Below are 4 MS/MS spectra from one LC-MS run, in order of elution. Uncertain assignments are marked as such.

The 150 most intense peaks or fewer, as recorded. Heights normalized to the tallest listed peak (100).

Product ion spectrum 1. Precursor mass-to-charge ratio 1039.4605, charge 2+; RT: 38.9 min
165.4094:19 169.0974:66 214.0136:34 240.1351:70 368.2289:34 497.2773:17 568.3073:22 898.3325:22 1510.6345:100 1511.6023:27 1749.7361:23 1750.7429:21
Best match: AEKPAAPVESAEPAADATDSE + a sodium ion in place of a proton (+21.982 Da) (site open) (40%)
Peak labels:
1510.6345	y15
240.1351	internal PAA
169.0974	internal PA
368.2289	internal KPAA
1749.7361	y18
568.3073	b6
898.3325	y9
1750.7429	y18+i
497.2773	b5

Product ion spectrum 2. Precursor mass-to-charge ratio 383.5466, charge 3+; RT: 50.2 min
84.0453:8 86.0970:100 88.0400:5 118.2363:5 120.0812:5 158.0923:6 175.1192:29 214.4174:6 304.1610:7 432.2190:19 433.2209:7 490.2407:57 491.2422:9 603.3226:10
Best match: RAFDLLQER at M+1 (99%)
Theoretical neutral mass: 1146.6146 Da
Cleavages seen: 5 of 8
Order taken from the database: R1-D4
Peak labels:
86.0970	imm(L/I)
490.2407	b4
175.1192	y1
432.2190	y3
603.3226	b5
491.2422	b4+i
84.0453	imm(E-18)
304.1610	y2
433.2209	y3+i
158.0923	y1-17
88.0400	imm(D)
120.0812	imm(F)

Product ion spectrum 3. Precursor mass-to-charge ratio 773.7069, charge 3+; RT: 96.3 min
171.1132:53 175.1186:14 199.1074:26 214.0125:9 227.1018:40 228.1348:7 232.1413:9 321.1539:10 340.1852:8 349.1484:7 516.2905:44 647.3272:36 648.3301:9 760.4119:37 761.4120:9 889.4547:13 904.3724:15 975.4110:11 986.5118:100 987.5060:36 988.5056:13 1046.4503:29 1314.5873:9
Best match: VAGGYTAFDAAVSTPELMGQVGR, carrying a sodium ion in place of a proton (+21.982 Da) at an undetermined site (90%)
Peak labels:
986.5118	y9
171.1132	b2
516.2905	y5
227.1018	internal PE
760.4119	y7
647.3272	y6
1046.4503	b11
199.1074	internal TP
904.3724	b9
175.1186	y1
889.4547	y8
975.4110	b10
761.4120	y7+i
648.3301	y6+i
232.1413	y2
340.1852	internal PEL
228.1348	b3
349.1484	internal AGGY

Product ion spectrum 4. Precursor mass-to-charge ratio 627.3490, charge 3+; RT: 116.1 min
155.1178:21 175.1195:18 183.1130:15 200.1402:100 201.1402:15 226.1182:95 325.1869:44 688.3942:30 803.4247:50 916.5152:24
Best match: NIPQVPNSLLDSLEALR at M+1 (90%)
Theoretical neutral mass: 1878.0211 Da
Cleavages seen: 5 of 16
Order taken from the database: N1-P3, Q4-L9, S12-L16
Peak labels:
200.1402	a2
226.1182	internal PQ
803.4247	y7
325.1869	b3
688.3942	y6
916.5152	y8
175.1195	y1

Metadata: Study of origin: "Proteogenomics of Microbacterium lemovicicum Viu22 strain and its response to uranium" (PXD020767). The analysed material came from Microbacterium sp. LEw-1055. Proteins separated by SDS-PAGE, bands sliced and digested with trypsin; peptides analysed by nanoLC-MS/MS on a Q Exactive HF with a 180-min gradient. Sample conditions: strain: Viu22. The enzyme used for digestion was trypsin. The data come from Q Exactive HF.